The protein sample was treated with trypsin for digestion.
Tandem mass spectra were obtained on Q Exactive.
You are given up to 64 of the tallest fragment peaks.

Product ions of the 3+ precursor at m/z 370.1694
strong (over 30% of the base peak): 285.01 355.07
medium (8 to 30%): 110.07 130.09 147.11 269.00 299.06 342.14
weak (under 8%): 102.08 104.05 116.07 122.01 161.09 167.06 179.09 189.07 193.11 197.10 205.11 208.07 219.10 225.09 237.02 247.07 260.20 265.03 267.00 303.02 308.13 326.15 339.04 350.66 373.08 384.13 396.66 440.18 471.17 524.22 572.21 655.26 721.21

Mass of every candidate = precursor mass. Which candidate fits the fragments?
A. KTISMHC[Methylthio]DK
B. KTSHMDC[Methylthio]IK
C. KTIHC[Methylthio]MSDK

B; KTSHMDC[Methylthio]IK. Number of matched b and y ions: 2 for A, 7 for B and 2 for C.

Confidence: firm, 99%
Peak assignments: immonium H at 110.07, y1-NH3 at 130.09, y1 at 147.11, b6-NH3++ at 342.14, y6++ at 396.66, immonium M at 104.05, y5 at 655.26, internal TSH at 326.15, internal HMD at 384.13, y4 at 524.22, b6++ at 350.66, internal TSH-H2O at 308.13, y7++ at 440.18, internal SHMD at 471.17, y2 at 260.20